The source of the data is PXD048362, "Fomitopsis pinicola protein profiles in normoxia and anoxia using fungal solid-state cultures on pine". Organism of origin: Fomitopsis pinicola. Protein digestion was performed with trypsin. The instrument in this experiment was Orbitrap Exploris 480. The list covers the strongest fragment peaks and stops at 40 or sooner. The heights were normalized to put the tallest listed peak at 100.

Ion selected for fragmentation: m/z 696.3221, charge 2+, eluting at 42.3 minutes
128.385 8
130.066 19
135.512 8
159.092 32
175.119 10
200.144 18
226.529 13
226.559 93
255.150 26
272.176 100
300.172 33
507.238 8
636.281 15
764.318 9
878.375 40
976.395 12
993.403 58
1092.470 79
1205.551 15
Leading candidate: WLVDNQETC(+57.02)AR
Confidence: 0.99
Molecular formula: C58H90N18O20S; Theoretical neutral mass: 1390.6299 Da; Precursor mass error: -0.2 ppm; Matched intensity: 65%; Backbone bonds with an ion: 7 of 10; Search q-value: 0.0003; Precursor neutral mass: 1390.630 Da
Peak labels:
159.092 imm W
175.119 y1
272.176 a2
300.172 b2
507.238 y4
636.281 y5
878.375 y7
993.403 y8
1092.470 y9
1205.551 y10